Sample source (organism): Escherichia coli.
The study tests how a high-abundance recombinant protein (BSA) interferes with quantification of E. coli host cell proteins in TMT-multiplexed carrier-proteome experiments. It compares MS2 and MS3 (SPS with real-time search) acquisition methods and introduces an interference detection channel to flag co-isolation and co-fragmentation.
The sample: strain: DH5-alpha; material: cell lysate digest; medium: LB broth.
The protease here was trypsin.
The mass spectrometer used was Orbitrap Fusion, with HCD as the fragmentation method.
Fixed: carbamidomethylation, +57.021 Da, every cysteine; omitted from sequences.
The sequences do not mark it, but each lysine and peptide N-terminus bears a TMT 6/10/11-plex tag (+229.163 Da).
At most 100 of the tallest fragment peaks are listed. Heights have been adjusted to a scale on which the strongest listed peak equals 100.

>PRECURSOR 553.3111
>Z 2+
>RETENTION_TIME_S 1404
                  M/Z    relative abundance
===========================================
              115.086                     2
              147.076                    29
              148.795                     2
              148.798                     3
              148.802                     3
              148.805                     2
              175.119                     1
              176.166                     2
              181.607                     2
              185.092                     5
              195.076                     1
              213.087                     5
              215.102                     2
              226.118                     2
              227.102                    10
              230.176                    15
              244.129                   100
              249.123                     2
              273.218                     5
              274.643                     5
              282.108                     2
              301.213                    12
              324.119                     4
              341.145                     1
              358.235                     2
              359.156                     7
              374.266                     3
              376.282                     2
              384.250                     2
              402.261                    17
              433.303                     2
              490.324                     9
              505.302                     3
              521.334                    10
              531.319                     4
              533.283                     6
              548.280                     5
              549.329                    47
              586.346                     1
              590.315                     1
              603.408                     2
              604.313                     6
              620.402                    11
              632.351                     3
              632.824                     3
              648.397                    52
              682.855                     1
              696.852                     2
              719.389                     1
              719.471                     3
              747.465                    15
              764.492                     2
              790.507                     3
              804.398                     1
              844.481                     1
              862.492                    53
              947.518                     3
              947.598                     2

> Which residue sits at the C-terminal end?
Glutamine, symbol Q.

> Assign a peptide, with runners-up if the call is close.
ATFVVDPQ
Certainty: confident
Alternative assignments: -

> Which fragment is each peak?
147.076,y1+
244.129,y2+
359.156,y3+
301.213,b1+
402.261,b2+
549.329,b3+
648.397,b4+
747.465,b5+
862.492,b6+
226.118,y2-H2O+
227.102,y2-NH3+
341.145,y3-H2O+
384.250,b2-H2O+
531.319,b3-H2O+
844.481,b6-H2O+
273.218,a1+
374.266,a2+
521.334,a3+
620.402,a4+
719.471,a5+
185.092,int DP-CO
213.087,int DP
215.102,int VD
249.123,int TF

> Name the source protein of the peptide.
Alkyl hydroperoxide reductase C (ahpC, P0AE10), residues 121 to 128.

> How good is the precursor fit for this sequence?
Computed m/z 553.3082, giving +5.3 ppm error.

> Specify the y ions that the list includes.
y1, y2 and y3.